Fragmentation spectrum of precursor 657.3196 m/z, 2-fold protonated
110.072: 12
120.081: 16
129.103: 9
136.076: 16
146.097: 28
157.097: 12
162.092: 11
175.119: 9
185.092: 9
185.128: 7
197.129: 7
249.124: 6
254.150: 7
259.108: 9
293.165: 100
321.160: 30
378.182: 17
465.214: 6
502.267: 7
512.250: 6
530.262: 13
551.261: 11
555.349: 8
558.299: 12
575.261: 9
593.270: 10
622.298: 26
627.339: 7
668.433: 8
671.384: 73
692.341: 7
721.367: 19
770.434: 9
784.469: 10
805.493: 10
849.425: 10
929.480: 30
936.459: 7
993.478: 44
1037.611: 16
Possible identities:
#1 [+26.0157]-FFGSQVATQM[+15.9949]R - 85%
#2 another sequence or form - 15%
Modifications: an acetaldehyde adduct on the N-terminus and oxidation on M10; Precursor mass error: +0.9 ppm; Intensity explained: 59%; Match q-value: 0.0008; Observed mass: 1312.625 Da
Peak annotations:
120.08,Imm-F
146.10,a1
175.12,y1
293.17,a2
321.16,b2
378.18,b3
465.21,b4
551.26,y4
558.30,y5-CH4SO
575.26,b5-H2O
593.27,b5
622.30,y5
692.34,b6
721.37,y6
849.43,y7
929.48,y9-CH4SO
936.46,y8
993.48,y9

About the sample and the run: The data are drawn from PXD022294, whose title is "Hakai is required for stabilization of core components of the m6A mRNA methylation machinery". The sample was prepared from Drosophila melanogaster. S2R+ cells depleted by dsRNA over 6 days, MG132 for 6 h before RIPA lysis; SILAC heavy/light lysates mixed 1:1, in-gel trypsin digestion, C18 StageTips; LC-MS/MS on Q Exactive Plus, MaxQuant quantification. Experimental condition: strain: S2R+; material: cells; silac mix: Hakai knockdown (heavy) vs lacZ control knockdown (light), forward. Peptides were generated by digestion with trypsin. Acquired on Q Exactive Plus with HCD.